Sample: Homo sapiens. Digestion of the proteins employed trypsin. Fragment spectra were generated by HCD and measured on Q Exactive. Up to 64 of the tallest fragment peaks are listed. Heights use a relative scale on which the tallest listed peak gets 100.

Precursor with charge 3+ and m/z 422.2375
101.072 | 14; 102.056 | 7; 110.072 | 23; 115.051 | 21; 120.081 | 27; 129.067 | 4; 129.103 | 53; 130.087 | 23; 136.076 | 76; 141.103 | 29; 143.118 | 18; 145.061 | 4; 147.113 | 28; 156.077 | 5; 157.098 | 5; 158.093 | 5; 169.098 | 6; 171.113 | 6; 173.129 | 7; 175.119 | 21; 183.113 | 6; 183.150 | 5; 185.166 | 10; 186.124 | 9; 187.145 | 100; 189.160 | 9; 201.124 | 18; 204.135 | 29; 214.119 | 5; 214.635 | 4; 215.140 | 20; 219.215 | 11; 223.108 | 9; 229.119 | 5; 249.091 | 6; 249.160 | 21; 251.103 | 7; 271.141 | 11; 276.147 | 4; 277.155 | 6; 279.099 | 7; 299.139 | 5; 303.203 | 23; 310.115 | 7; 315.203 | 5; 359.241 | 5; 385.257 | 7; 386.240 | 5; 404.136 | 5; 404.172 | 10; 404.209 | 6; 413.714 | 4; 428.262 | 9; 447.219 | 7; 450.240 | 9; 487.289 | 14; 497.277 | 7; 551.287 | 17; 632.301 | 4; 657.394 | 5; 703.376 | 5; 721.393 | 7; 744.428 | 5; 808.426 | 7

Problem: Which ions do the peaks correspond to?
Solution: 147.113 y1 | 204.135 y2 | 303.203 y3 | 450.240 y4 | 551.287 y5 | 276.147 y5(2+) | 721.393 y7 | 808.426 y8 | 215.140 b2 | 129.103 y1-H2O | 130.087 y1-NH3 | 186.124 y2-H2O | 386.240 y4-CH4SO | 487.289 y5-CH4SO | 657.394 y7-CH4SO | 703.376 y7-H2O | 744.428 y8-CH4SO | 187.145 a2

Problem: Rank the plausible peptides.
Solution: {"TLK(gg)SGLTM(ox)VGK": "99%"}

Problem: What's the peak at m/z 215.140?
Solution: m/z 215.140 is b2: the first 2 residues (TL), charge 1+.

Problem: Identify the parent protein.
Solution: BCAS3 microtubule associated cell migration factor (BCAS3, Q9H6U6), residues 275 to 285.

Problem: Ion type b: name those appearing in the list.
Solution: b2.

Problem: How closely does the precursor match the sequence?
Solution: The calculated m/z comes out at 422.2358, for an error of +3.9 ppm.